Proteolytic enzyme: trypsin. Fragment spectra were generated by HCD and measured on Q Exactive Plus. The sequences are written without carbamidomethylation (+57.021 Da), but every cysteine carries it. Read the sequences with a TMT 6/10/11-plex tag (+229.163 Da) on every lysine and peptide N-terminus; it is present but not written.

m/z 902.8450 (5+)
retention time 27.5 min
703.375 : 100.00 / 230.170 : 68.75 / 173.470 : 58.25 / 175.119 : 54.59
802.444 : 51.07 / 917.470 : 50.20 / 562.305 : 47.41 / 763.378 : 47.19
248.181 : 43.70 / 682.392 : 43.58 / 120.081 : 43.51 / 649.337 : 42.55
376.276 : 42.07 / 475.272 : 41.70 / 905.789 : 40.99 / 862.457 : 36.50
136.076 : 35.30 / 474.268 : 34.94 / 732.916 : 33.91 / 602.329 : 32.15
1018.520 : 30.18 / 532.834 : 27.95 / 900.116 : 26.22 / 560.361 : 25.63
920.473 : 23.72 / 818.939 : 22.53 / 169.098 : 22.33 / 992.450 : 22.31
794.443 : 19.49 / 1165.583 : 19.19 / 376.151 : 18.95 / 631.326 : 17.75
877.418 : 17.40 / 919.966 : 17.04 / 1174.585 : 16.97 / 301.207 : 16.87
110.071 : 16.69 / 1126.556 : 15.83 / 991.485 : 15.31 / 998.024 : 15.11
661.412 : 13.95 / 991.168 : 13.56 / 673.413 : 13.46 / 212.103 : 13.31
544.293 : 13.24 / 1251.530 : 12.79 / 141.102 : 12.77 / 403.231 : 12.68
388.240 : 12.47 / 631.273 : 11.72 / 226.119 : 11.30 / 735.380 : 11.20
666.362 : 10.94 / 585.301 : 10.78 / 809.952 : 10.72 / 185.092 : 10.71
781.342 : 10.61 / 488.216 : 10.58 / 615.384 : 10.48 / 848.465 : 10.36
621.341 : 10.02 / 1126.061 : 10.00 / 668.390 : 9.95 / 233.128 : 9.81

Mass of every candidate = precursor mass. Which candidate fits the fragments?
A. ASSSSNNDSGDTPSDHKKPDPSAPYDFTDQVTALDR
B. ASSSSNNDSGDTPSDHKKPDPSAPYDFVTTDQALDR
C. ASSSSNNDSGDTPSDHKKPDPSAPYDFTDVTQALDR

C: ASSSSNNDSGDTPSDHKKPDPSAPYDFTDVTQALDR.

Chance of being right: 99%
Fragment annotation: imm. H (110.071), imm. F (120.081), imm. Y (136.076), int(AP-CO) (141.102), int(AP) (169.098), y_1 (175.119), int(PS) (185.092), intact tag (230.170), b_1 (301.207), int(PYD) (376.151), b_2 (388.240), y_3 (403.231), y_4 (474.268), b_3 (475.272), b_4-H2O (544.293), b_4 (562.305), y_5-NH3 (585.301), y_5 (602.329), a_5 (621.341), int(PSAPYD) (631.273), b_5-H2O (631.326), b_5 (649.337), y_6 (703.375), a_6 (735.380), b_6 (763.378), int(PSDHK) (794.443), y_7 (802.444), b_7 (877.418), b_20(3+) (905.789), y_8 (917.470), b_8 (992.450), y_9 (1018.520), y_10 (1165.583), y_19-NH3(2+) (1174.585), b_11 (1251.530)